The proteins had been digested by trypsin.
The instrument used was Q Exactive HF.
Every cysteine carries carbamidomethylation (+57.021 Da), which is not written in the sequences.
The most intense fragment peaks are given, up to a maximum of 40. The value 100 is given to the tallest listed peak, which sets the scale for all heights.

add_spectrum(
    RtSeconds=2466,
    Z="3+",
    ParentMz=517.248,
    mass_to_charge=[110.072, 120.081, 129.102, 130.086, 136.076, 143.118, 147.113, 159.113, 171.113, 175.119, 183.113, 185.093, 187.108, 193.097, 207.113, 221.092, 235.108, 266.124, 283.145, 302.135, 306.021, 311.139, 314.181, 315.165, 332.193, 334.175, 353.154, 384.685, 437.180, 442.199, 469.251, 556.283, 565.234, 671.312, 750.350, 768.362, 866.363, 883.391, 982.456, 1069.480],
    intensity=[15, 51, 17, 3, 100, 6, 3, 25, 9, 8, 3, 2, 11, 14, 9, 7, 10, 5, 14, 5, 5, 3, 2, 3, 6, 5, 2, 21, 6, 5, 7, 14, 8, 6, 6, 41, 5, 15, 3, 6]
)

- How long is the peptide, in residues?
  14 residues in total.

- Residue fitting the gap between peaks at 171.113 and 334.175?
  A difference of 163.062 is observed; it matches tyrosine (Y), residue mass 163.063.

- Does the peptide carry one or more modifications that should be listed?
  Modifications to report: none.

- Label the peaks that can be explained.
  y1 +K 147.113, y3 +QG 332.193, y4 +H 469.251, y5 +S 556.283, y6 +D 671.312, y7 +P 768.362, y7²⁺ 384.685, y8 +D 883.391, y8²⁺ 442.199, y9 +V 982.456, y10 +S 1069.480, b2 +LG 171.113, b3 +Y 334.175, y1-H2O 129.102, y1-NH3 130.086, y2-NH3 187.108, y3-H2O 314.181, y3-NH3 315.165, y7-H2O 750.350, y8-NH3 866.363, a2 143.118, internal GY-CO 193.097, internal FS-CO 207.113, internal GY 221.092, internal FS 235.108, internal HQ 266.124, internal YF-CO 283.145, internal SVD 302.135, internal YF 311.139, internal SHQ 353.154, internal PDSH 437.180, internal PDSHQ 565.234, imm(H) 110.072, imm(F) 120.081, imm(Y) 136.076

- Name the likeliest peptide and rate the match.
  - LGYFSVDPDSHQGK (prob. 0.99)

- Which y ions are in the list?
  y1, y3, y4, y5, y6, y7, y8, y9 and y10.

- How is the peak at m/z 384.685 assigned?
  m/z 384.685 is identified as y7²⁺, representing the last 7 residues (PDSHQGK), charge 2+.

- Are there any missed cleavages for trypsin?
  It has none.

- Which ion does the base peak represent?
  Assignment for m/z 136.076: imm(Y), i.e. the immonium ion of tyrosine.